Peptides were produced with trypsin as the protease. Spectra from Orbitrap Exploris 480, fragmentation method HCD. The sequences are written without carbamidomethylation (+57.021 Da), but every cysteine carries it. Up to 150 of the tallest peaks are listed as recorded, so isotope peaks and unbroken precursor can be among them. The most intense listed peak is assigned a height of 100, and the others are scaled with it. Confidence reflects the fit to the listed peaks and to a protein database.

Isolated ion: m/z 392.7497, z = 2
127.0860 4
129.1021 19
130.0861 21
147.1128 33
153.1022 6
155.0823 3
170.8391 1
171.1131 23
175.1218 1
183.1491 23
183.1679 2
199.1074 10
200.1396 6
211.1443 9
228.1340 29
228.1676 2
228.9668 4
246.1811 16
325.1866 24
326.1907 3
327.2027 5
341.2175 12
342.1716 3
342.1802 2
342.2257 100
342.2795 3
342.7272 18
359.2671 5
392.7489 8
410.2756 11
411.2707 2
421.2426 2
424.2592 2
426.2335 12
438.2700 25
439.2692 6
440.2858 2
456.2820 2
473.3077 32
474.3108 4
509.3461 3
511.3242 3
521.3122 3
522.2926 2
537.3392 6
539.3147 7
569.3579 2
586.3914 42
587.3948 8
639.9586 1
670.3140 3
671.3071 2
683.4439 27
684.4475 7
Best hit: TPINIVK
ID confidence: secure, 99%
Theoretical neutral mass: 783.4854 Da | Error: -0.8 ppm
Assigned peaks: 129.1021 (y1-H2O); 130.0861 (y1-NH3); 147.1128 (y1); 171.1131 (a2); 183.1491 (internal-PI-CO); 199.1074 (b2); 200.1396 (internal-IN-CO); 211.1443 (internal-PI); 228.1340 (internal-IN); 246.1811 (y2); 325.1866 (internal-PIN); 326.1907 (internal-PIN+i); 327.2027 (internal-NIV); 341.2175 (internal-INI); 342.2257 (y6^2); 342.7272 (y6^2+i); 359.2671 (y3); 392.7489 (precursor^2); 426.2335 (b4); 438.2700 (internal-PINI); 439.2692 (internal-PINI+i); 440.2858 (internal-INIV); 456.2820 (y4-NH3); 473.3077 (y4); 474.3108 (y4+i); 511.3242 (a5); 521.3122 (b5-H2O); 522.2926 (b5-NH3); 537.3392 (internal-PINIV); 539.3147 (b5); 586.3914 (y5); 587.3948 (y5+i); 683.4439 (y6); 684.4475 (y6+i)